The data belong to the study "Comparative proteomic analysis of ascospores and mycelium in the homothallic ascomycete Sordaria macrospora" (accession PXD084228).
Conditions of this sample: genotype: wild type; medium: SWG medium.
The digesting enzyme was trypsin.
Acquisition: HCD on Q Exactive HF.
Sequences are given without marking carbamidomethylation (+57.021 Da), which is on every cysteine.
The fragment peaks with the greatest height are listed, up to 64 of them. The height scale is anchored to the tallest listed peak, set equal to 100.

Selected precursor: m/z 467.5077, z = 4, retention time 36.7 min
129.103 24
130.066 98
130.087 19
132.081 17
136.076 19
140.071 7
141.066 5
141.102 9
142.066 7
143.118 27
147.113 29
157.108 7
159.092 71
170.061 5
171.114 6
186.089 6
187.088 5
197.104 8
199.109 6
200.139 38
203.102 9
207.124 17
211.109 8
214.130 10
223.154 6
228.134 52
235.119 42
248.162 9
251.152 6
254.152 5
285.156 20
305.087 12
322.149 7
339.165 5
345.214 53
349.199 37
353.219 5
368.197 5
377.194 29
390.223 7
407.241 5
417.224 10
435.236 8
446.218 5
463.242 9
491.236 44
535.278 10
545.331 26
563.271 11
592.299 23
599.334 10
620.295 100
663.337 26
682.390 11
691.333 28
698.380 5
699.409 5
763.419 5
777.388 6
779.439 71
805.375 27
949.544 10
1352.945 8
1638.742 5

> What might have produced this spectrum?
RGYWGANLGLPHSLPTK
Conf.: 99%
Other candidates: none found

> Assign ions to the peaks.
620.295 [b5], 159.092 [immonium W], 779.439 [y7], 345.214 [y3], 228.134 [y6+++], 235.119 [PH internal], 349.199 [a3], 377.194 [b3], 147.113 [y1], 691.333 [b6], 143.118 [LG-CO internal], 805.375 [b7], 545.331 [y5], 663.337 [a6], 129.103 [y1-H2O], 592.299 [a5], 285.156 [NLG internal], 136.076 [immonium Y], 130.087 [y1-NH3], 207.124 [PH-CO internal], 563.271 [b4], 682.390 [y6], 535.278 [a4], 214.130 [b2], 949.544 [y9], 463.242 [precursor-NH3++++], 248.162 [y2], 197.104 [b2-NH3], 435.236 [LPHS internal], 322.149 [PHS internal], 390.223 [y7++], 171.114 [LG internal], 186.089 [AN internal], 199.109 [PT internal]

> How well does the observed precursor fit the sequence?
Theoretical m/z = 467.5048, thus error = +6.2 ppm.

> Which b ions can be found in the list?
b2, b3, b4, b5, b6 and b7.